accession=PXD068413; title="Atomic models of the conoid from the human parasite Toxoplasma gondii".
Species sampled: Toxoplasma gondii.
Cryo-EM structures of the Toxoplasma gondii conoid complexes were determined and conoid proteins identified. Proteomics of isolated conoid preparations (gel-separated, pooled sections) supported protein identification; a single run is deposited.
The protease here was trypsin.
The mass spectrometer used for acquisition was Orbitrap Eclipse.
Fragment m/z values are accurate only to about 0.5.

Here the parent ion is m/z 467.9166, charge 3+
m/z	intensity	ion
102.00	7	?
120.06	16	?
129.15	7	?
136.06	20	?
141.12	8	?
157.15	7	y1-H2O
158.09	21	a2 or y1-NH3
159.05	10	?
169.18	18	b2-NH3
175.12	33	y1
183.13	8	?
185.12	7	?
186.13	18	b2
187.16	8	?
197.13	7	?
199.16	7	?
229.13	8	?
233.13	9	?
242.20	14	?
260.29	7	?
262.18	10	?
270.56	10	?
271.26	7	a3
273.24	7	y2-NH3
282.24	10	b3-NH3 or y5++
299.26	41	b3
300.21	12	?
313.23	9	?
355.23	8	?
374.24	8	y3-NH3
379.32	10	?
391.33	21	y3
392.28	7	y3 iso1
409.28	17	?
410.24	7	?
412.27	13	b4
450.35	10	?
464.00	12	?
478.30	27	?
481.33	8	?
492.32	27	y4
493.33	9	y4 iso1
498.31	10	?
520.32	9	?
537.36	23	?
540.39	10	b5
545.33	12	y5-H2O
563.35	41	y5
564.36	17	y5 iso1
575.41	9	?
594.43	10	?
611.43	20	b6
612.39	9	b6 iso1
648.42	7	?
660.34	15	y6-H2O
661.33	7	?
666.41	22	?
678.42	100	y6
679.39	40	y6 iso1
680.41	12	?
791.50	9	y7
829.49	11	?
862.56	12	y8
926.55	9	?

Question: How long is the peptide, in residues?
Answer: The peptide has 13 residues.

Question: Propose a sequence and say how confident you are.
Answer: NAIIQAIDATTDR (very high, 99%)

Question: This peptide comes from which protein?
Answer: Pyrroline-5-carboxylate reductase (TGME49_236070, S8ETF2), residues 319 to 331.

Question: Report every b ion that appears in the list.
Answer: b2, b3, b4, b5 and b6.

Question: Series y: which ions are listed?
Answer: y1, y3, y4, y5, y6, y7 and y8.

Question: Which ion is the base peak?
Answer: The identity of the m/z 678.42 peak is y6: the last 6 residues (DATTDR), charge 1+.